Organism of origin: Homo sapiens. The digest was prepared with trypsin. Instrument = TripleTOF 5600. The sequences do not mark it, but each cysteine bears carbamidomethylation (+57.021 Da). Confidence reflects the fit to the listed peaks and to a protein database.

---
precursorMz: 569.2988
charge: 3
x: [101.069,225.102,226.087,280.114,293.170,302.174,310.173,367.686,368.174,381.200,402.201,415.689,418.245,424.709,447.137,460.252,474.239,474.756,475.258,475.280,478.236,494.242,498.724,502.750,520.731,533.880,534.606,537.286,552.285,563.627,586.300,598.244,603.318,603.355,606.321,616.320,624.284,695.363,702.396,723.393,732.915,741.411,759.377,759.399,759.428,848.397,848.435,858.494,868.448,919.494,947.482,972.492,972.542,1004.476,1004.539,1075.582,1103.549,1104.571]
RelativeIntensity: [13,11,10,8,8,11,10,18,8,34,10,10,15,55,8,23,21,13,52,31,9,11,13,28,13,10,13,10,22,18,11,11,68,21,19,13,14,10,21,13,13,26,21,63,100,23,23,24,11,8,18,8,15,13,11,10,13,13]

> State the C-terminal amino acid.
R (arginine).

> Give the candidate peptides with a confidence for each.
{"SHRPQQNVGVQGAATR": "99%"}

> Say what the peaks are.
b2+	225.102
b6++	367.686
b3+	381.200
y4+	418.245
b7++	424.709
b8++	474.239
y5+	475.258
b9-NH3++	494.242
b9++	502.750
b10++	552.285
prec-NH3+++	563.627
y6-NH3+	586.300
y6+	603.318
b5+	606.321
b11++	616.320
y7+	702.396
y14++	741.411
y8+	759.399
b7+	848.397
y9+	858.494
b8+	947.482
a10+	1075.582
b10+	1103.549

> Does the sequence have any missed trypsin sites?
No missed sites.

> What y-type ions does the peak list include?
y4, y5, y6, y7, y8, y9 and y14.

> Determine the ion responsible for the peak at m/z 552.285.
For m/z 552.285, the assignment is b10++: the first 10 residues (SHRPQQNVGV), charge 2+.

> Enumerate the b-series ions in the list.
b2, b3, b5, b6, b7, b8, b9, b10 and b11.